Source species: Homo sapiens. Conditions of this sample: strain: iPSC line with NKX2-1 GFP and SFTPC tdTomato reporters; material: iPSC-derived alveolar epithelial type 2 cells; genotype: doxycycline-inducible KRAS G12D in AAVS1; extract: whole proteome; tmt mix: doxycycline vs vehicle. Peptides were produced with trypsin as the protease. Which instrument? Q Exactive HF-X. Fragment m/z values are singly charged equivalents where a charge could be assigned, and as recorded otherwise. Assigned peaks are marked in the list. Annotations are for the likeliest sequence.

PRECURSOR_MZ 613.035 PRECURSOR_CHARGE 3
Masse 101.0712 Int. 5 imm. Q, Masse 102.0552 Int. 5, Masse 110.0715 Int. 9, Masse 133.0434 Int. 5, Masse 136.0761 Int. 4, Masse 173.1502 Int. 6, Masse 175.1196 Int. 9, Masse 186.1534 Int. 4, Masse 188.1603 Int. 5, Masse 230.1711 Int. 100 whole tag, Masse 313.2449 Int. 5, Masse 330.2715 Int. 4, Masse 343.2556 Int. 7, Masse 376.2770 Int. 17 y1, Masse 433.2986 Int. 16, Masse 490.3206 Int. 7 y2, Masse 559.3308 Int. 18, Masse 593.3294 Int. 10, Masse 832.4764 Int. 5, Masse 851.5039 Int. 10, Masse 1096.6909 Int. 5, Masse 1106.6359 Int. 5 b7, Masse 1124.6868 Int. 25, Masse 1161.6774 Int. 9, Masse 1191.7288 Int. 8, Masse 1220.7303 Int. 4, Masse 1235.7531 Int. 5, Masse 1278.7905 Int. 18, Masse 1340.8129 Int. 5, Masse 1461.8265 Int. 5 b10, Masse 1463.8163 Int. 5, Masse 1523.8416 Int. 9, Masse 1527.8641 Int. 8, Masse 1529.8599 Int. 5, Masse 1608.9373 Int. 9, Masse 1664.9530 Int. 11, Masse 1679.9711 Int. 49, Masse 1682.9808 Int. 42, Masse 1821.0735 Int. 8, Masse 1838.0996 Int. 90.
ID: [TMT6plex]-SNGK[TMT6plex]FGGLQNK[TMT6plex]
Confidence in the match: 0.90
Theoretical neutral mass: 1836.0826 Da
Bonds covered: 3 of 10
Protein match: Structural maintenance of chromosomes flexible hinge domain-containing protein 1 (SMCHD1, A6NHR9)
Organism: Homo sapiens
Neutral mass: 1836.083 Da
Order taken from the database: S1-G7, L8-Q9